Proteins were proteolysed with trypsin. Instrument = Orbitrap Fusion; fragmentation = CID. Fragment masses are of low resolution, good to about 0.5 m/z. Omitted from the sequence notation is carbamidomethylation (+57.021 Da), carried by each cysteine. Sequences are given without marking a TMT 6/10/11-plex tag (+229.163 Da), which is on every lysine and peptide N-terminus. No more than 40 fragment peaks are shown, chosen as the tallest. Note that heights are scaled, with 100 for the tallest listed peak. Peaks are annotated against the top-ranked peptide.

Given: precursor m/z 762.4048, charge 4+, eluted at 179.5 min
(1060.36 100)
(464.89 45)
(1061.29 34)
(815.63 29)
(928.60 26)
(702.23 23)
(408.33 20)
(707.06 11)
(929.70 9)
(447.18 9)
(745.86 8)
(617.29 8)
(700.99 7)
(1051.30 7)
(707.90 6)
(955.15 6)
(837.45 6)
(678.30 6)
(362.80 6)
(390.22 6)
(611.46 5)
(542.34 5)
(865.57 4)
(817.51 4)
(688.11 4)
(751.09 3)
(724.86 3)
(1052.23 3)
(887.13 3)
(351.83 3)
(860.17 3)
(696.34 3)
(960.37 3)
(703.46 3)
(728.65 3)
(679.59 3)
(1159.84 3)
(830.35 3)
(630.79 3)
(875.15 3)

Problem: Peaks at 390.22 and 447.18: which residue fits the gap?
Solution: Here the gap is 56.96, a match for glycine (G) with its residue mass of 57.02.

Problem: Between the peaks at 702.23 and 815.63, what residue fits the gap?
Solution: Gap: 113.40 | Match: leucine or isoleucine (L/I) | Residue mass: 113.08

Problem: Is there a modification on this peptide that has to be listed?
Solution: No modifications to list.

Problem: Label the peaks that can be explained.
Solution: y3+ (390.22); y4+ (447.18); y6+ (617.29); y9+ (960.37); y17++ (875.15); y18++ (955.15); y20++ (1060.36); b5+ (702.23); b6+ (815.63); b6++ (408.33); b7+ (928.60); b7++ (464.89); b7+ isotope (929.70)

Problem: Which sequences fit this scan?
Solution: AVAACLIPLCSVDGMVVTTIEGLGSQR
Conf.: 99%
Other contenders: none